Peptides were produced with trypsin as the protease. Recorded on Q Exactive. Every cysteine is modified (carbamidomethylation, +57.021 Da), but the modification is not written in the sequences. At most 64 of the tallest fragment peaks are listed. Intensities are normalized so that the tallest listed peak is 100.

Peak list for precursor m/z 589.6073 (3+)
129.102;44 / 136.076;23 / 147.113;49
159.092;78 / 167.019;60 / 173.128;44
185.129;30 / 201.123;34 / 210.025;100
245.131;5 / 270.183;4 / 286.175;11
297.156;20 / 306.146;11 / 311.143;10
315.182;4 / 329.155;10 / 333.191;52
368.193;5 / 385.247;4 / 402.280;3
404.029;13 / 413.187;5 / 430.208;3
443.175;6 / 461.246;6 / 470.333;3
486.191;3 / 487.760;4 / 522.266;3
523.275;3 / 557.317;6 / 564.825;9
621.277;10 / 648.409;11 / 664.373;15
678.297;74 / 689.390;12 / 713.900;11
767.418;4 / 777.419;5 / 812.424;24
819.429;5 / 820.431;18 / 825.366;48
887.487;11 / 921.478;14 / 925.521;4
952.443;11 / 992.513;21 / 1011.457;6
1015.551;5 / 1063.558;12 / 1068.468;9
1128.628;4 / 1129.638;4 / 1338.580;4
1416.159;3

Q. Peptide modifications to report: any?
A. Nope.

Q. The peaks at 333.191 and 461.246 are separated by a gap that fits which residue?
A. Gap: 128.055 | Match: glutamine (Q) | Residue mass: 128.059

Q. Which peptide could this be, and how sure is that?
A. TVMPAQAGWFGCQSAR
Match confidence: 99%
Competing matches: none

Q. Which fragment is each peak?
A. 333.191 -> y3; 461.246 -> y4; 621.277 -> y5; 311.143 -> y5 2+; 678.297 -> y6; 825.366 -> y7; 413.187 -> y7 2+; 1068.468 -> y9; 201.123 -> b2; 173.128 -> a2; 297.156 -> PAQ internal; 368.193 -> PAQA internal; 159.092 -> imm W

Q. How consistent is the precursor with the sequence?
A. Calculated m/z 589.6082 implies an error of -1.6 ppm.

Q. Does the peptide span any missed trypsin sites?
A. There are none.

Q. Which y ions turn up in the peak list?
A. y3, y4, y5, y6, y7 and y9.